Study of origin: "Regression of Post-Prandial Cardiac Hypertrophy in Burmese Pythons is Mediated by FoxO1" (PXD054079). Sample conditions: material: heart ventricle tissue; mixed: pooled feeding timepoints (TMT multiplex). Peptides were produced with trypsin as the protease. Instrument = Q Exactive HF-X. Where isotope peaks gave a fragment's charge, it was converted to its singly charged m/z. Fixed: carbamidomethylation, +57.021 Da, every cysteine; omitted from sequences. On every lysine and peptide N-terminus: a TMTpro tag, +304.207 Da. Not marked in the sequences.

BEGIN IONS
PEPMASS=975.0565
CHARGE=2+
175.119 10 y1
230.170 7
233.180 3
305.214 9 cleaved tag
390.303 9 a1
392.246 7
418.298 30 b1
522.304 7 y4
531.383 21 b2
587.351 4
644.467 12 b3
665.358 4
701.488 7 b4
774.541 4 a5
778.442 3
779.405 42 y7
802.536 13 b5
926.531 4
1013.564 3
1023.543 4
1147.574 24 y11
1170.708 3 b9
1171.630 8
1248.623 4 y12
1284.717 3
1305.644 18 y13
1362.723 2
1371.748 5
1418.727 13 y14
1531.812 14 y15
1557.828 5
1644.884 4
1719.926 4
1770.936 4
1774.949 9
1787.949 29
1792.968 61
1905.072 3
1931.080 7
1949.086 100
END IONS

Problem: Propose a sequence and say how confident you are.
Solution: LLLGTPGVDGAELFSR (0.99)

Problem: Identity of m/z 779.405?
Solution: m/z 779.405 is y7: the last 7 residues (GAELFSR), charge 1+.

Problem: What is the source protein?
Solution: Lysophospholipid acyltransferase LPCAT4 (LPCAT4, A0A9F2R7M3), residues 282 to 297.

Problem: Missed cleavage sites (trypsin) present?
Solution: Count: 0.